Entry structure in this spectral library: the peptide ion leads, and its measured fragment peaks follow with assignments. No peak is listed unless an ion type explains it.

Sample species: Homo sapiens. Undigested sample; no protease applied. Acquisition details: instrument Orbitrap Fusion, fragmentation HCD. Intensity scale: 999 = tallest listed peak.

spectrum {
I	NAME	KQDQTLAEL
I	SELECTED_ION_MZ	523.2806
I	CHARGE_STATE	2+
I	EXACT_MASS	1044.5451
84.044;163 <imm(E-H2O)>
84.081;156 <imm(K-NH3)>
86.096;999 <imm(L/I)>
102.055;213 <imm(E)>
132.102;548 <y1>
157.133;243 <int(LA-CO)>
185.128;152 <int(LA)>
187.144;98 <int(TL-CO)>
197.128;148 <int(TL-H2O)>
201.087;148 <int(AE)>
215.139;69 <int(TL)>
243.134;375 <y2-H2O>
261.145;127 <y2>
314.172;76 <y3-H2O>
343.198;162 <int(QTL)>
393.212;71 <b7 2+>
457.735;282 <b8 2+>
514.281;156 <precursor-H2O 2+>
583.285;70 <b5-H2O>
601.296;140 <b5>
714.379;257 <b6>
785.416;448 <b7>
914.460;472 <b8>
}
Confidence: 95%